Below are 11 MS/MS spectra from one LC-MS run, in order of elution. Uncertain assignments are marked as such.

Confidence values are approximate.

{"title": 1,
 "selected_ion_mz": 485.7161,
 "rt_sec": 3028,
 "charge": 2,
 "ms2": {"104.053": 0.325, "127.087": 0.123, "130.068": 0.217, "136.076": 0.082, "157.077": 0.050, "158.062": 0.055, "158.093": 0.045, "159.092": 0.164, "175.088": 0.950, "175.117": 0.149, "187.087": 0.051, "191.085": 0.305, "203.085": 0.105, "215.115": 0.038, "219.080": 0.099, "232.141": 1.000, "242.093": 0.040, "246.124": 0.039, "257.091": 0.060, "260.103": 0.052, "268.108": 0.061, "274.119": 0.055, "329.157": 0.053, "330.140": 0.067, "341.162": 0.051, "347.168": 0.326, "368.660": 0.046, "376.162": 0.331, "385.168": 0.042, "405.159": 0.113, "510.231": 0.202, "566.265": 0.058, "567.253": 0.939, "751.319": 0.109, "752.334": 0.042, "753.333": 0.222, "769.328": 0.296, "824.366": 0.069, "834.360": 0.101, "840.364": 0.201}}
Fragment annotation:
175.12	y1 +R
232.14	y2 +G
566.27	y5 +GYN
752.33	y6 +W
219.08	b2 +MS
405.16	b3 +W
158.09	y1-NH3
215.12	y2-NH3
329.16	y3-NH3
191.09	a2
104.05	imm(M)
136.08	imm(Y)
159.09	imm(W)
Sequence: MSWGYNGR
Match confidence: very low, 35%
Alternative assignments: M(+15.99)AWGYNGR [very low, 10%]

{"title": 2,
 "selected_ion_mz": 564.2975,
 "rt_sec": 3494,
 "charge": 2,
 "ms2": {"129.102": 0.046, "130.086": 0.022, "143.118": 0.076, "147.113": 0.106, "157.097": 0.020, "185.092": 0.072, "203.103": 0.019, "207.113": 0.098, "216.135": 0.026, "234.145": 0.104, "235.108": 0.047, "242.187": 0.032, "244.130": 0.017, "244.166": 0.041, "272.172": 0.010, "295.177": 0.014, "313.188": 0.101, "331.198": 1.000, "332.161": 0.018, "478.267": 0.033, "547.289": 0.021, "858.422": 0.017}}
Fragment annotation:
147.11	y1 +K
244.17	y2 +P
858.42	y8
129.10	y1-H2O
130.09	y1-NH3
143.12	a1
242.19	a2
Sequence: (+57.02)-IVAEADIDPK
Match confidence: low, 40%

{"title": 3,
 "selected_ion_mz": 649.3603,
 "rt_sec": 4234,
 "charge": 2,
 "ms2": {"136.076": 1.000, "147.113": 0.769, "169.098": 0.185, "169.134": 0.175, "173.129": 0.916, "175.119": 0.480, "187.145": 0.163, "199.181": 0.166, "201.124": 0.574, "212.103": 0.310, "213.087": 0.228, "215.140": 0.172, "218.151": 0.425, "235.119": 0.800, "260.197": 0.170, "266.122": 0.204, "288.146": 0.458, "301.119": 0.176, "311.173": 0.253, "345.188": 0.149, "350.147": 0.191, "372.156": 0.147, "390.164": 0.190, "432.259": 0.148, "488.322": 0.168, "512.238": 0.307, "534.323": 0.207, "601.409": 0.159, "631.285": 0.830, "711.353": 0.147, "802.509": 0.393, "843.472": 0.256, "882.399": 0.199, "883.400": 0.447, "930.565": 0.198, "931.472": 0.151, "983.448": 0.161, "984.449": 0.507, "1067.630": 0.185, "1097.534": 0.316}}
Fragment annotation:
147.11	y1 +K
218.15	y2 +A
802.51	y8
930.57	y9 +Q
1067.63	y10 +H
534.32	y10++
201.12	y2-NH3
213.09	b2-H2O
350.15	b3-H2O
Sequence: (+42.01)-TSHQGLLSTIAK
Match confidence: very low, 35%

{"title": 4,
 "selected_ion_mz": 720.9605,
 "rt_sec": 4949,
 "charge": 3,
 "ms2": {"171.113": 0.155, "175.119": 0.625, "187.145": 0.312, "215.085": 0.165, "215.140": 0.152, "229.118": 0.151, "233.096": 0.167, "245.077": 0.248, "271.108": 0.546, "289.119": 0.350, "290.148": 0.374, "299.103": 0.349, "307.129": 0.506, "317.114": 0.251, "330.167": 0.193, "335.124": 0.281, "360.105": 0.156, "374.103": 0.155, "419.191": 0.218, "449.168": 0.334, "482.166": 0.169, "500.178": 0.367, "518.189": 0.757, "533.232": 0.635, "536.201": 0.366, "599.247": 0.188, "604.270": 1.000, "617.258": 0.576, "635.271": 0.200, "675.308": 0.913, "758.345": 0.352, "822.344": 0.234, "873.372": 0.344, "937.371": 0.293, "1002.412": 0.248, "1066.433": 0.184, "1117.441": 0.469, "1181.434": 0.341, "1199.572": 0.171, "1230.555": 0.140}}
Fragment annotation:
175.12	y1 +R
290.15	y2 +D
419.19	y3 +E
533.23	y4 +N
604.27	y5 +A
675.31	y6 +A
822.34	y7 +M(+15.99)
937.37	y8 +D
1181.43	y10 +DE
335.12	b2 +(+42.01)-EY
449.17	b3 +N
536.20	b4 +S
635.27	b5 +V
758.35	y7-CH4SO
873.37	y8-CH4SO
1002.41	y9-CH4SO
1117.44	y10-CH4SO
317.11	b2-H2O
518.19	b4-H2O
617.26	b5-H2O
307.13	a2
187.15	internal-TL-CO
215.09	internal-MT-H2O
215.14	internal-TL
229.12	internal-LD
233.10	internal-MT
245.08	internal-DE
330.17	internal-TLD
360.11	internal-DED
Sequence: (+42.01)-EYNSVMTLDEDM(+15.99)AANEDR
Match confidence: high, 90%

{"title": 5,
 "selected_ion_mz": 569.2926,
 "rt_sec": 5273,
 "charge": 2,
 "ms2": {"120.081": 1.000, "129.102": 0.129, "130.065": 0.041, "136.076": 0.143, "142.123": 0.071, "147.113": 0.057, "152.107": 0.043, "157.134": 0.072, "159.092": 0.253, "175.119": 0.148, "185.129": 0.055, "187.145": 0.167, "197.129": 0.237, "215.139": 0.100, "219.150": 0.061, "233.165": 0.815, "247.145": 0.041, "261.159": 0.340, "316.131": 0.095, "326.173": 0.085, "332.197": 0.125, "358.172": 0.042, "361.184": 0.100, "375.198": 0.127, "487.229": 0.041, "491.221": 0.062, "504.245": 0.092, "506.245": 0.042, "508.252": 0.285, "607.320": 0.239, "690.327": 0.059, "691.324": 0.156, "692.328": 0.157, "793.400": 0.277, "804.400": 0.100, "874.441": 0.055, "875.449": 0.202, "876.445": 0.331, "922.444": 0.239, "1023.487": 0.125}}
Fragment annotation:
175.12	y1 +R
361.18	y3 +GE
508.25	y4 +F
607.32	y5 +V
793.40	y6 +W
922.44	y7 +E
1023.49	y8 +T
215.14	b2 +LT
491.22	y4-NH3
197.13	b2-H2O
326.17	b3-H2O
187.15	a2
219.15	internal-VF-CO
247.15	internal-VF
316.13	internal-EW
120.08	imm(F)
159.09	imm(W)
Sequence: LTEWVFGER selected as M+1
Match confidence: very high, 99%
Organism: Bombyx mori

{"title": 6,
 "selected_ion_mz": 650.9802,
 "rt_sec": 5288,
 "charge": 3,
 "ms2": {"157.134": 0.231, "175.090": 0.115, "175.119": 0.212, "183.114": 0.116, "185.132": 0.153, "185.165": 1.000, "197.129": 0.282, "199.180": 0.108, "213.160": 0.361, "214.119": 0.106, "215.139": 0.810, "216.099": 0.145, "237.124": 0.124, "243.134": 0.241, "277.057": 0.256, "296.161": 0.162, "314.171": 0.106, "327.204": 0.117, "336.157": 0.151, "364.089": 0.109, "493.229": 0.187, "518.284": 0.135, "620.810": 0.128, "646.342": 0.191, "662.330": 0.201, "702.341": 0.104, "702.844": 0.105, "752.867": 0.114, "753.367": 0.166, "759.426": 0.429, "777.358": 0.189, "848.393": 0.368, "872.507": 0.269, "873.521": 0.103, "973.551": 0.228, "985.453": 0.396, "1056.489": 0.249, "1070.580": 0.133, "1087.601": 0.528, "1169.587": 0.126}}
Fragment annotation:
175.12	y1 +R
662.33	y6
777.36	y7 +D
848.39	y8 +A
985.45	y9 +H
493.23	y9++
1056.49	y10 +A
620.81	y12++ +AL
702.34	y13++ +Y
752.87	y14++ +T
243.13	b2 +EL
314.17	b3 +A
296.16	b3-H2O
215.14	a2
336.16	internal-TYA
702.84	y13++ M+1
753.37	y14++ M+1
Sequence: ELAMTYALAHADMASPTR selected as M+2
Match confidence: very high, 99%
Organism: Bombyx mori

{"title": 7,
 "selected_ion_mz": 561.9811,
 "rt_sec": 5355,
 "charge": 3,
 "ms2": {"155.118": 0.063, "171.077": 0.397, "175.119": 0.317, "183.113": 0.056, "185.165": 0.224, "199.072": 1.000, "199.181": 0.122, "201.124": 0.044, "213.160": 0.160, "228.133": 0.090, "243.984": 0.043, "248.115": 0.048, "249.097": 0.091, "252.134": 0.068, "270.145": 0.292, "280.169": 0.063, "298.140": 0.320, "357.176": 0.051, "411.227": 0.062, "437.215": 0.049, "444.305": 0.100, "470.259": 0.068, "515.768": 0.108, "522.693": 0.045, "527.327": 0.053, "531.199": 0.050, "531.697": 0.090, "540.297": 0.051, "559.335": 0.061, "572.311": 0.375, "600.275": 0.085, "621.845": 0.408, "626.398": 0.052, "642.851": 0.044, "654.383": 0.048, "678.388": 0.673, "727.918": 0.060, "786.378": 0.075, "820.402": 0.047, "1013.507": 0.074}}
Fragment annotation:
175.12	y1 +R
642.85	y11++
1013.51	b10
540.30	y4-NH3
Sequence: GELVTDIDIGIPERR selected as M+1
Match confidence: very low, 35%
Alternative assignments: ILKQGDEISGSRPQR [very low, 5%]

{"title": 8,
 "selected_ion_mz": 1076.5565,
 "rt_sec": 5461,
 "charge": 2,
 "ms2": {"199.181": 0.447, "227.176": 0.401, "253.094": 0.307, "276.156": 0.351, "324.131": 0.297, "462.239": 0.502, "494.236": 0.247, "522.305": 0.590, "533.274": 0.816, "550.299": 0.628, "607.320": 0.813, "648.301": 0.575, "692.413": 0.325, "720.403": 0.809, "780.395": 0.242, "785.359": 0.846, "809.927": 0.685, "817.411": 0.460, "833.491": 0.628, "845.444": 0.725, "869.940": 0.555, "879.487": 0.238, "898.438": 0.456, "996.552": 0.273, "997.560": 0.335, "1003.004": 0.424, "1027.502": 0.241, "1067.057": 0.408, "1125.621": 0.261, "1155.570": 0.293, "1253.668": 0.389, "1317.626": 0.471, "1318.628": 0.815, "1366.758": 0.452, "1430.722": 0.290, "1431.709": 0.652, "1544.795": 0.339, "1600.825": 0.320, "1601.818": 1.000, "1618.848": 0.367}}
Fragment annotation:
276.16	y2 +EK
462.24	y3 +W
533.27	y4 +A
648.30	y5 +D
785.36	y6 +H
898.44	y7 +L
1027.50	y8 +Q(+0.98)
1155.57	y9 +Q
1318.63	y10 +Y
1431.71	y11 +L
1544.80	y12 +L
1601.82	y13 +G
869.94	y14++ +H
227.18	b2 +LL
550.30	b5 +ADH
607.32	b6 +G
720.40	b7 +L
833.49	b8 +L
996.55	b9 +Y
1253.67	b11 +QQ(+0.98)
1366.76	b12 +L
1618.85	b14 +HD
809.93	b14++
845.44	b15++ +A
1003.00	b17++ +WE
1600.83	b14-H2O
199.18	a2
522.31	a5
692.41	a7
1067.06	p-H2O++
253.09	internal-DH
324.13	internal-ADH
997.56	b9 M+1
Sequence: LLADHGLLYQQ(+0.98)LHDAWEK selected as M+1
Match confidence: moderate, 75%
Alternative assignments: LLADHGLLYQ(+0.98)QLHDAWEK selected as M+1 [very low, 5%]; LLADHGLLYQQLHDAWEK selected as M+2 [very low, 5%]
Organism: Bombyx mori

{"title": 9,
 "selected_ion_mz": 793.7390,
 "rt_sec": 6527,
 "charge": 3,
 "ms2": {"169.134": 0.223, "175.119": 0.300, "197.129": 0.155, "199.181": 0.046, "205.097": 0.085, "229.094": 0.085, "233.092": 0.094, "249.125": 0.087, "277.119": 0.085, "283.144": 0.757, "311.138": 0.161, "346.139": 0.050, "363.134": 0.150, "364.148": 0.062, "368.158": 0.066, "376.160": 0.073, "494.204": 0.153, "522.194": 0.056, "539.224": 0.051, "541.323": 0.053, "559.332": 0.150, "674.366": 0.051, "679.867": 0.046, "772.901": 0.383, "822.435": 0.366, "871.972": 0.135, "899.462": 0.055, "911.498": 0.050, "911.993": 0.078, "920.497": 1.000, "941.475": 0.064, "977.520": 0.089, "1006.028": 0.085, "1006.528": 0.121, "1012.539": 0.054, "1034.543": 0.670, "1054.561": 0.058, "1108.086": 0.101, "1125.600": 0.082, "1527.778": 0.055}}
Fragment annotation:
175.12	y1 +R
559.33	y4 +LRD
674.37	y5 +D
679.87	y11++
772.90	y13++ +GE
822.44	y14++ +V
871.97	y15++ +V
920.50	y16++ +P
977.52	y17++ +N
1006.03	y18++ +G
1034.54	y19++ +G
1108.09	y20++ +F
311.14	b2 +YF
368.16	b3 +G
539.22	b5 +GN
541.32	y4-H2O
899.46	y7-NH3
1012.54	y8-NH3
1527.78	y13-NH3
911.50	y16-H2O++
911.99	y16-NH3++
522.19	b5-NH3
283.14	a2
169.13	internal-PV-CO
197.13	internal-PV
205.10	internal-FG
229.09	internal-GGN
376.16	internal-FGGN
1006.53	y18++ M+1
Sequence: YFGGNPVVGEETVLLEDLRDR selected as M+1
Match confidence: very high, 99%

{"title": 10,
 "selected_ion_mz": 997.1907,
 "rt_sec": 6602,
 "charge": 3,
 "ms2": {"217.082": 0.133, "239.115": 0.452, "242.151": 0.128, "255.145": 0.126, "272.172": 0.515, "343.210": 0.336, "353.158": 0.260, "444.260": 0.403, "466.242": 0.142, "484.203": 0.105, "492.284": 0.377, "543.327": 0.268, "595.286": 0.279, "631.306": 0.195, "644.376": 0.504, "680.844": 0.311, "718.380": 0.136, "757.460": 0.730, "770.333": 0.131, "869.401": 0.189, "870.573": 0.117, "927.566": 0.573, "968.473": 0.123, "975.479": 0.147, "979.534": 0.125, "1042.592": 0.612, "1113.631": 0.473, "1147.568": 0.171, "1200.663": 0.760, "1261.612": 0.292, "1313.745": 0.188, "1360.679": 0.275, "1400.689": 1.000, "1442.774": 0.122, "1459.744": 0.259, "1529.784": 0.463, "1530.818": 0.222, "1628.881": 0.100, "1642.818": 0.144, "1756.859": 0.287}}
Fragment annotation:
272.17	y2 +PR
343.21	y3 +A
444.26	y4 +T
543.33	y5 +V
644.38	y6 +T
757.46	y7 +L
927.57	y9 +GI
1042.59	y10 +D
1113.63	y11 +A
1200.66	y12 +S
1313.75	y13 +L
1628.88	y16 +VSE
492.28	b4
718.38	b6 +PE
975.48	b9 +GAE
1147.57	b11 +TA
1261.61	b12 +N
631.31	b12++
1360.68	b13 +V
680.84	b13++
1459.74	b14 +V
255.15	y2-NH3
217.08	internal-SE
484.20	internal-PEGAE
Sequence: KYSLPEGAETANVVSELSADGILTVTAPR selected as M+1
Match confidence: very high, 99%
Organism: Bombyx mori

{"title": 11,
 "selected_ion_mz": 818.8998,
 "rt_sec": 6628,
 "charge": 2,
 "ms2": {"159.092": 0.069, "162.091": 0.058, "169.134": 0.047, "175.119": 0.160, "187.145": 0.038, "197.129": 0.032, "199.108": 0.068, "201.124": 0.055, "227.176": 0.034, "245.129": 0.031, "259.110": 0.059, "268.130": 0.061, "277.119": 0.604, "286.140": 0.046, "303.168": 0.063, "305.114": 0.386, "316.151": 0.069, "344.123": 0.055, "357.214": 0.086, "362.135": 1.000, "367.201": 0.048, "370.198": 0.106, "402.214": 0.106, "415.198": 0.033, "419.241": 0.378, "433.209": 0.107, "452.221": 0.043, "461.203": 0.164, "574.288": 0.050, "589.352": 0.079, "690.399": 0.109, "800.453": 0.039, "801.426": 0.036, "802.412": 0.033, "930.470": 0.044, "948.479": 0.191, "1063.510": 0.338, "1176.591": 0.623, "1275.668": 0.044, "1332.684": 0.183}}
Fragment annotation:
175.12	y1 +R
419.24	y3 +PF
589.35	y5 +GI
690.40	y6 +T
948.48	y8 +EE
1063.51	y9 +D
1176.59	y10 +L
1275.67	y11 +V
1332.68	y12 +G
305.11	b2 +(+26.02)-DY
362.14	b3 +G
461.20	b4 +V
574.29	b5 +L
402.21	y3-NH3
801.43	y7-H2O
802.41	y7-NH3
930.47	y8-H2O
344.12	b3-H2O
277.12	a2
433.21	a4
245.13	internal-PF
Sequence: (+26.02)-DYGVLDEETGIPFR
Match confidence: high, 85%
Organism: Bombyx mori

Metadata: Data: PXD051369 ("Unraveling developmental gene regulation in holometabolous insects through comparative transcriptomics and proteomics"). This one is from Bombyx mori. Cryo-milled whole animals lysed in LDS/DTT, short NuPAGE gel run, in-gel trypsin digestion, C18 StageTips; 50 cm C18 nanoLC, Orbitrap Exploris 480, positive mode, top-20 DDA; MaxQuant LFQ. Sample details: material: whole animal; time: egg, freshly laid (white); stage: egg. Proteins were cut into peptides with trypsin. Instrument used: Orbitrap Exploris 480. Fragmentation used: HCD.